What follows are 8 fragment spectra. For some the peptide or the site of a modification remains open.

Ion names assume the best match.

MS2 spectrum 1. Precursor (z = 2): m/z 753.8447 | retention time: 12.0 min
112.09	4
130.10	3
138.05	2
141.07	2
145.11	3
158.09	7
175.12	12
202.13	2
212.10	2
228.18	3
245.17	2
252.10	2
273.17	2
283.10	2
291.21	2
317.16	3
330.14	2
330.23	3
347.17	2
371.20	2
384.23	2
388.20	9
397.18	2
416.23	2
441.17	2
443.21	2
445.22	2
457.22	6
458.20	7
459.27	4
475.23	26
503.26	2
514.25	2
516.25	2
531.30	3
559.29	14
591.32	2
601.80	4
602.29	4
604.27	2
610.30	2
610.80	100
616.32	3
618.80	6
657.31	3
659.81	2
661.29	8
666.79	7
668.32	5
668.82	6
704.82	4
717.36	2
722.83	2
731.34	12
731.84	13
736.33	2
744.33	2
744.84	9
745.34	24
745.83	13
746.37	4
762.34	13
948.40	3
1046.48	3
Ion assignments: {"175.12": "y1+ +R", "347.17": "y3+ +GD", "475.23": "y4+ +Q", "604.27": "y5+ +E", "661.29": "y6+ +G", "762.34": "y7+ +T", "948.40": "y9+ +GE", "202.13": "b1+ +(+144.10)-G", "317.16": "b2+ +D", "745.34": "b5+ +K(+114.03)GE", "666.79": "b11++", "158.09": "y1-NH3+", "330.14": "y3-NH3+", "457.22": "y4-H2O+", "458.20": "y4-NH3+", "744.33": "y7-H2O+", "443.21": "b7-H2O++", "744.84": "prec-H2O++", "112.09": "imm. R-NH3", "145.11": "whole tag"}
Possible peptides: {"(+144.10)-GDK(+114.03)GETGEQGDR": 0.90}
Monoisotopic mass: 1505.6716 Da | From protein: Collagen alpha-1(I) chain (COL1A1, P02452) | Residues the ladder does not order: G4-E5, G10-D11

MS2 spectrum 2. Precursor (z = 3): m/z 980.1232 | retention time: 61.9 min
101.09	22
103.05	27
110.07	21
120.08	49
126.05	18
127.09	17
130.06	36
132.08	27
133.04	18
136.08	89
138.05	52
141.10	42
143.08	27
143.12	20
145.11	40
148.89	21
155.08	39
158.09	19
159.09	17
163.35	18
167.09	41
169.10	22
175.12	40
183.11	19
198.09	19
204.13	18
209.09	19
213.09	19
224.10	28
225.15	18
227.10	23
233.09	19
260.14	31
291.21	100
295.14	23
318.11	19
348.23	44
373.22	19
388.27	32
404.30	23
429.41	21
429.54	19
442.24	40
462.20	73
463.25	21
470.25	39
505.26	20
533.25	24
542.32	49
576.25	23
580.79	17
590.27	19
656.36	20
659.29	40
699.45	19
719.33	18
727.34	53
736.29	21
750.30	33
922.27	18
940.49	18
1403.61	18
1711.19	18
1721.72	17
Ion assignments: {"291.21": "y1+ +K(+144.10)", "348.23": "y2+ +G", "542.32": "y3+ +H(+57.02)", "656.36": "y4+ +N", "470.25": "y6++ +PW", "727.34": "y11++", "260.14": "b1+ +(+144.10)-D", "373.22": "b2+ +L", "533.25": "b3+ +C(+57.02)", "590.27": "b4+ +G", "750.30": "b5+ +C(+57.02)", "505.26": "a3+", "110.07": "imm. H", "133.04": "imm. C(cam)", "136.08": "imm. Y", "159.09": "imm. W", "145.11": "whole tag"}
Possible peptides: {"(+144.10)-DLC(+57.02)GC(+57.02)YSVSSVLPGC(+57.02)AEPWNH(+57.02)GK(+144.10)": 0.90}
Monoisotopic mass: 2937.3452 Da | From protein: Immunoglobulin heavy constant alpha 1 (IGHA1, P01876) | Residues the ladder does not order: Y6-L12, P13-E17, P18-W19

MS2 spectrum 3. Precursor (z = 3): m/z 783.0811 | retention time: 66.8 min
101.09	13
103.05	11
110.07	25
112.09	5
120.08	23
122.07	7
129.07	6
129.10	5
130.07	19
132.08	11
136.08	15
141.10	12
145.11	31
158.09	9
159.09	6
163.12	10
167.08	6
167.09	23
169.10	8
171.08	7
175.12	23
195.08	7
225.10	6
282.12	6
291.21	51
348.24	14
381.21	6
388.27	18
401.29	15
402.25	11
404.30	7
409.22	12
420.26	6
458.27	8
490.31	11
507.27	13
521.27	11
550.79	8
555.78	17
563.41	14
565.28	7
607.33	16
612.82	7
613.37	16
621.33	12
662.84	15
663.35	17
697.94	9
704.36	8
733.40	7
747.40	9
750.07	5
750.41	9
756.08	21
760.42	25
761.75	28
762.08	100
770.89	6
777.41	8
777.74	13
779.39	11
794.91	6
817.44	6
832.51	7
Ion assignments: {"175.12": "y1+ +R", "401.29": "y3+ +IL", "817.44": "b4+", "409.22": "b4++", "521.27": "b6++ +SH", "621.33": "b8++ +SL", "779.39": "b11++ +TTN", "158.09": "y1-NH3+", "613.37": "y5-CH4SO+", "555.78": "b7-H2O++", "662.84": "b9-H2O++", "761.75": "prec-CH4SO+++", "110.07": "imm. H", "112.09": "imm. R-NH3", "145.11": "whole tag", "663.35": "b9-H2O++ isotope"}
Possible peptides: {"(+144.10)-NNK(+144.10)D(+57.02)SHSLTTNIM(+15.99)EILR": 0.15, "(+144.10)-NNK(+144.10)DSH(+57.02)SLTTNIM(+15.99)EILR": 0.15, "none of these": 0.70}

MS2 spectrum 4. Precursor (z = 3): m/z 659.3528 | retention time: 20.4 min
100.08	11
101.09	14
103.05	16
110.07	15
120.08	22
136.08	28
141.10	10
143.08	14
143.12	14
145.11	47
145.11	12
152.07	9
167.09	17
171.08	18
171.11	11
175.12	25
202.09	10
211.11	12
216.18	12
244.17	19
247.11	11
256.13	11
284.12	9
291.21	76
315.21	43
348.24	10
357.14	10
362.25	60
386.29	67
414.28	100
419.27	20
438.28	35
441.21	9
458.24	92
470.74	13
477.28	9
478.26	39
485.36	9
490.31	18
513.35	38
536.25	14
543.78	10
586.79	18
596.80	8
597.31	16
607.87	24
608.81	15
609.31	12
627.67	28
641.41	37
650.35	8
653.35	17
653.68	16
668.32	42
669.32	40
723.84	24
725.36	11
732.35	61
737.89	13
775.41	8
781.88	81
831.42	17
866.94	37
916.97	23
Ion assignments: {"175.12": "y1+ +R", "458.24": "y3+ +PE(+57.02)", "586.79": "y10++", "668.32": "y11++ +Y", "732.35": "y12++ +Q", "781.88": "y13++ +V", "831.42": "y14++ +V", "866.94": "y15++ +A", "244.17": "b1+ +(+144.10)-V", "315.21": "b2+ +A", "414.28": "b3+ +V", "513.35": "b4+ +V", "641.41": "b5+ +Q", "441.21": "y3-NH3+", "597.31": "y4-NH3+", "725.36": "y5-NH3+", "723.84": "y12-NH3++", "216.18": "a1+", "386.29": "a3+", "485.36": "a4+", "653.35": "prec-H2O+++", "653.68": "prec-NH3+++", "143.12": "int AV-CO", "171.11": "int AV", "256.13": "int PE(+57.02)-CO", "284.12": "int PE(+57.02)", "136.08": "imm. Y"}
Possible peptides: {"(+144.10)-VAVVQYSGTGQQRPE(+57.02)R": 0.75, "none of these": 0.25}

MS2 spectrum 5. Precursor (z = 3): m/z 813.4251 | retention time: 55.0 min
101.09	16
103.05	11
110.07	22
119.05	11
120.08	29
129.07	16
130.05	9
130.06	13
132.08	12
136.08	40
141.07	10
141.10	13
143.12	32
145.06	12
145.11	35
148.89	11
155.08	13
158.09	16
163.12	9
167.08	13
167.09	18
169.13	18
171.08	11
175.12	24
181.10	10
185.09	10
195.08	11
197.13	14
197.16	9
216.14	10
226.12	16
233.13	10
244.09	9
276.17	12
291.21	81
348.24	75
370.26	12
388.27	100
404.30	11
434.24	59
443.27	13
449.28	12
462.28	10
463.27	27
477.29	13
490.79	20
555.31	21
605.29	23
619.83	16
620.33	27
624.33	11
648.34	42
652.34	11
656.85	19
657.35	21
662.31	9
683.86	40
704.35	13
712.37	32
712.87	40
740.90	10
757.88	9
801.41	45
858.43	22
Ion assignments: {"175.12": "y1+ +R", "276.17": "y2+ +T", "605.29": "y5+ +AEE", "704.35": "y6+ +V", "801.41": "y7+ +P", "216.14": "b1+ +(+144.10)-A", "434.24": "b5++", "490.79": "b6++ +L", "555.31": "b7++ +E", "648.34": "b8++ +E(+57.02)", "712.37": "b9++ +Q", "158.09": "y1-NH3+", "652.34": "int YK(+144.10)SE", "136.08": "imm. Y", "145.11": "whole tag", "712.87": "b9++ isotope"}
Possible peptides: {"(+144.10)-AYK(+144.10)SELEE(+57.02)QLTPVAEETR": 0.65, "none of these": 0.35}

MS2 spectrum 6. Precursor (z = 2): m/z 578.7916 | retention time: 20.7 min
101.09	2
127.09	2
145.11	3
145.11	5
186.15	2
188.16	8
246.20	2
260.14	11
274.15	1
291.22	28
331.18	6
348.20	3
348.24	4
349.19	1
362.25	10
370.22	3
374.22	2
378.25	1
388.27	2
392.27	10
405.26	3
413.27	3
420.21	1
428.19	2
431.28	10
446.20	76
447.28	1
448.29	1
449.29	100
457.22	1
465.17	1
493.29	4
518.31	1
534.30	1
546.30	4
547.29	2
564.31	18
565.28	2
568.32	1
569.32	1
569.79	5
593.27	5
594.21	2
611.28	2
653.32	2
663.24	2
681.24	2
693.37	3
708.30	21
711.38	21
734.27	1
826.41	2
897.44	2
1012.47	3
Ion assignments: {"291.22": "y1+ +K(+144.10)", "392.27": "y2+ +T", "449.29": "y3+ +G", "564.31": "y4+ +N(+0.98)", "711.38": "y5+ +F", "826.41": "y6+ +D", "897.44": "y7+ +A", "260.14": "b1+ +(+144.10)-D", "331.18": "b2+ +A", "446.20": "b3+ +D", "593.27": "b4+ +F", "708.30": "b5+ +N(+0.98)", "431.28": "y3-H2O+", "546.30": "y4-H2O+", "547.29": "y4-NH3+", "274.15": "y4-NH3++", "693.37": "y5-H2O+", "428.19": "b3-H2O+", "565.28": "a4+", "569.79": "prec-H2O++"}
Possible peptides: {"(+144.10)-DADFN(+0.98)GTK(+144.10)": 0.99}
Monoisotopic mass: 1155.5652 Da | From protein: Myosin-11 (MYH11, P35749) | Residues the ladder does not order: none

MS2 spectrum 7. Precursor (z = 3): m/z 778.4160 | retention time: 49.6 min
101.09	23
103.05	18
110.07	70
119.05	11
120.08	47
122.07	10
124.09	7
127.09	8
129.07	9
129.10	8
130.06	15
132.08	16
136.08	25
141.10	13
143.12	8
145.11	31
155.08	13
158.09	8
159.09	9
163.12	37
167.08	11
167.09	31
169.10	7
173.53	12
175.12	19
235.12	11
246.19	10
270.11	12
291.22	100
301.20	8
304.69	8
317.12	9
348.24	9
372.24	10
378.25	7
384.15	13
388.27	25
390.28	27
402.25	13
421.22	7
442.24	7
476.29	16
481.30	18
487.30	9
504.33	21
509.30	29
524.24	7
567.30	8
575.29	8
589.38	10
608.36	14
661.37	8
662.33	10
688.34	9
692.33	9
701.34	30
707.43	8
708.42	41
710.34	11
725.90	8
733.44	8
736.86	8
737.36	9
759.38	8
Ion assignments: {"175.12": "y1+ +R", "372.24": "b2+ +(+144.10)-NL", "509.30": "b3+ +H", "608.36": "b4+ +V", "304.69": "b4++", "707.43": "b5+ +V", "158.09": "y1-NH3+", "481.30": "a3+", "110.07": "imm. H", "120.08": "imm. F", "145.11": "whole tag"}
Possible peptides: {"(+144.10)-NLHVVFTMNPSSEGLK(+144.10)DR at M+1": 0.45, "none of these": 0.55}

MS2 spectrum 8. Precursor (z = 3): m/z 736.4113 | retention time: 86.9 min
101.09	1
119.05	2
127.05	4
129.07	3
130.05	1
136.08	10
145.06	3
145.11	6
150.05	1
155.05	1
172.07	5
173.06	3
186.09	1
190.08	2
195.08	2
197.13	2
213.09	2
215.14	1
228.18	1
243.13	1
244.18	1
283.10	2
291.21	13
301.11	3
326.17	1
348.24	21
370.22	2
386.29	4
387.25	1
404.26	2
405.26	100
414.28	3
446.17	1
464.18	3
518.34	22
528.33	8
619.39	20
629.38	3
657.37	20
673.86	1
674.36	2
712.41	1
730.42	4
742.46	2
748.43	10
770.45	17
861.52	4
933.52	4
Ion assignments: {"291.21": "y1+ +K(+144.10)", "348.24": "y2+ +G", "405.26": "y3+ +G", "518.34": "y4+ +I", "619.39": "y5+ +T", "748.43": "y6+ +E", "861.52": "y7+ +L", "244.18": "b1+ +(+144.10)-V", "414.28": "b3+ +GL", "528.33": "b4+ +N", "657.37": "b5+ +E", "770.45": "b6+ +L", "933.52": "b7+ +Y", "387.25": "y3-H2O+", "386.29": "a3+", "629.38": "a5+", "742.46": "a6+", "145.06": "int N(+0.98)G-CO", "173.06": "int N(+0.98)G", "186.09": "int GQ", "197.13": "int TI-H2O", "215.14": "int TI", "243.13": "int EL", "301.11": "int N(+0.98)GQ", "464.18": "int YN(+0.98)GQ", "136.08": "imm. Y", "145.11": "whole tag"}
Possible peptides: {"(+144.10)-VGLNELYN(+0.98)GQILETIGGK(+144.10)": 0.90, "(+144.10)-VGLNELYNGQ(+0.98)ILETIGGK(+144.10)": 0.05}
Monoisotopic mass: 2206.2089 Da | From protein: Periostin (POSTN, Q15063) | Residues the ladder does not order: G2-L3, N8-I11

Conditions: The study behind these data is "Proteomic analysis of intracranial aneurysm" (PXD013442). The biological source of the sample is Homo sapiens. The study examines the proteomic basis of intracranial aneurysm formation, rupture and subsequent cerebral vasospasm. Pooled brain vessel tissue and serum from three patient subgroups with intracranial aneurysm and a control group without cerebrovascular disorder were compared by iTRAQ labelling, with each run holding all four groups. Experimental condition: material: brain vessel tissue; groups in itraq mix: control and three intracranial aneurysm subgroups (pooled). Protease: trypsin. Recorded with HCD fragmentation (instrument: LTQ Orbitrap).